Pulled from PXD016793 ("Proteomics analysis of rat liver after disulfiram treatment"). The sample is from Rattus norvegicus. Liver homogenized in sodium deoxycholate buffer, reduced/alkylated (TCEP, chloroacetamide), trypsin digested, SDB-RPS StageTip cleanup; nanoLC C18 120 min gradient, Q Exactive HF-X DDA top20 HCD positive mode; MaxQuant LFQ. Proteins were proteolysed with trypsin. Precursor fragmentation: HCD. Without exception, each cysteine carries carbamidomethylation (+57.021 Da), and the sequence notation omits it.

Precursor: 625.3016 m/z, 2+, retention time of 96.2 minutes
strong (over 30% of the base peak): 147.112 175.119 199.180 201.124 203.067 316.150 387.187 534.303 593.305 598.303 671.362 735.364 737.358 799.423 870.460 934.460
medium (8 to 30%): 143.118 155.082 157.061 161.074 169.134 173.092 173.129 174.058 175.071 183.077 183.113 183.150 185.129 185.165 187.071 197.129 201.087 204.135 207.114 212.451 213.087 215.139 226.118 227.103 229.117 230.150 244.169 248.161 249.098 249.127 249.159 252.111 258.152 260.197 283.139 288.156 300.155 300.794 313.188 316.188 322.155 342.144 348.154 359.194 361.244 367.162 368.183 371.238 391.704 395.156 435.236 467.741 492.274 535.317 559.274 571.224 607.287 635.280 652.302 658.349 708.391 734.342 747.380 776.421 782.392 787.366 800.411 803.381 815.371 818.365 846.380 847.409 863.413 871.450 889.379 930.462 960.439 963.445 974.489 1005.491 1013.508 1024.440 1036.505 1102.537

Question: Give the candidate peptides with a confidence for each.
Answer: SDLAQHYLM(ox)R (0.99)

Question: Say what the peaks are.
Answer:
ion	m/z
a2	175.071
y1	175.119
b2	203.067
a3	288.156
DLA internal	300.155
LAQ internal	313.188
b3	316.150
y2	322.155
a4	359.194
y5++	368.183
y3-CH4SO	371.238
b4	387.187
y3	435.236
y4-CH4SO	534.303
p-CH4SO++	593.305
y4	598.303
b6-NH3	635.280
b6	652.302
y5-CH4SO	671.362
y5	735.364
y6-CH4SO	799.423
b7	815.371
y6-NH3	846.380
y6	863.413
y7-CH4SO	870.460
y7	934.460

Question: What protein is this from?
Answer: T-complex protein 1 subunit gamma (Cct3, Q6P502), residues 297 to 306.

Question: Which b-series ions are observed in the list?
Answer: b2, b3, b4, b6 and b7.